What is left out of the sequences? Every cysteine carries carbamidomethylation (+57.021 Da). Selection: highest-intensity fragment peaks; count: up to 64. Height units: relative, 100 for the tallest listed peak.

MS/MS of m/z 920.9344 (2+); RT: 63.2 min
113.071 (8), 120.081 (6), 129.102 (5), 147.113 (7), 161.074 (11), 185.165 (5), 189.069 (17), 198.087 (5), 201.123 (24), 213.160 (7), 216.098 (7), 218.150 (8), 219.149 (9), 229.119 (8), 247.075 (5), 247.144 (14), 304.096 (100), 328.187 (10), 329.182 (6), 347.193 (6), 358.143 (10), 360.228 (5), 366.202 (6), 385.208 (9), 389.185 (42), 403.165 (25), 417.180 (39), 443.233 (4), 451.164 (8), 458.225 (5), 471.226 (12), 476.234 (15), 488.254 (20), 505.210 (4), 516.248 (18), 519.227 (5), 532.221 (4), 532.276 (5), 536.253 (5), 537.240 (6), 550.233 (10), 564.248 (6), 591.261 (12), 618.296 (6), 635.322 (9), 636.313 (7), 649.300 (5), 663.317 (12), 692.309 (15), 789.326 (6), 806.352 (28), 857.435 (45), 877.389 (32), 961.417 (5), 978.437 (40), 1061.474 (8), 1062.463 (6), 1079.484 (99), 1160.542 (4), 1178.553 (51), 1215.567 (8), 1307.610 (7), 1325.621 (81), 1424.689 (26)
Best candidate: GMDIVFVTTANTDEEAK
Estimated probability: 0.99
Mods: none
Backbone bonds with an ion: 15 of 16
Species: Dehalobacter restrictus
Measured neutral mass: 1839.854 Da
Ions assigned:
F immonium	120.081
y1-H2O	129.102
y1	147.113
a2	161.074
int(IV-CO)	185.165
b2	189.069
int(NT-H2O)	198.087
y2-NH3	201.123
int(IV)	213.160
int(NT)	216.098
y2	218.150
int(VF-CO)	219.149
int(DI)	229.119
int(MD)	247.075
int(VF)	247.144
b3	304.096
int(DIV)	328.187
y3-H2O	329.182
y3	347.193
int(IVF)	360.228
a4	389.185
b4	417.180
y4-H2O	458.225
y4	476.234
a5	488.254
b5	516.248
y5	591.261
a6	635.322
b6	663.317
y6	692.309
y7-NH3	789.326
y7	806.352
y8	877.389
y9-NH3	961.417
y9	978.437
y10-H2O	1061.474
y10-NH3	1062.463
y10	1079.484
y11-H2O	1160.542
y11	1178.553
y12-H2O	1307.610
y12	1325.621
y13	1424.689

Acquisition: Species sampled: Dehalobacter restrictus. The peptides result from digestion with trypsin. Acquisition details: instrument Orbitrap Exploris 480, fragmentation HCD.